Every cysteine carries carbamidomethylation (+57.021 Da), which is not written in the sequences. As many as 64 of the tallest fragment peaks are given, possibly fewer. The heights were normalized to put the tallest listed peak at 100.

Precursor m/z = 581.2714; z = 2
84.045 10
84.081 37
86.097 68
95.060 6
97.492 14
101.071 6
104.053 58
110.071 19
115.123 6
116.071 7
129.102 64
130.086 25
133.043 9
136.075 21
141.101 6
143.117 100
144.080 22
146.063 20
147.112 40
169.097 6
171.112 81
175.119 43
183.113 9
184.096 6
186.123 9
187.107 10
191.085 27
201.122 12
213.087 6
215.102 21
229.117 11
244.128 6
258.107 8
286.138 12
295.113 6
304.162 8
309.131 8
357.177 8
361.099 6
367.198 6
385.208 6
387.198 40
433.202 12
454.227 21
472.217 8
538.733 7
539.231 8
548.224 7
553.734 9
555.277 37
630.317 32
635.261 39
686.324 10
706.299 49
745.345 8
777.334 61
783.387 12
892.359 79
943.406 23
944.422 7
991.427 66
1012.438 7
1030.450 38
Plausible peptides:
- AVVDAASDEER [99%]
Share of listed intensity explained: 42% | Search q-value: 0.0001 | Organism: Mus musculus | Neutral mass: 1160.528 Da | Stretches of unproven order: A1-V2
Peak assignments: 175.119 y1 | 304.162 y2 | 433.202 y3 | 548.224 y4 | 635.261 y5 | 706.299 y6 | 777.334 y7 | 892.359 y8 | 991.427 y9 | 171.112 b2 | 385.208 b4 | 309.131 y5-H2O(2+) | 367.198 b4-H2O | 143.117 a2 | 258.107 int DAA | 286.138 int VDA | 357.177 int VDAA | 84.045 immonium E-H2O

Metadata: Sampled organism(s): Mus musculus. The study asks how the histone methyltransferase DOT1L promotes transcription of pericentromeric major satellite repeats in mouse embryonic stem cells and embryos. A co-immunoprecipitation of HA-tagged DOT1L from embryonic stem cells was analysed by mass spectrometry to identify interacting proteins such as the chromatin remodeler SMARCA5. Recorded for this sample: material: embryonic stem cells. The proteins underwent trypsin digestion. Instrument for these spectra: Q Exactive Plus.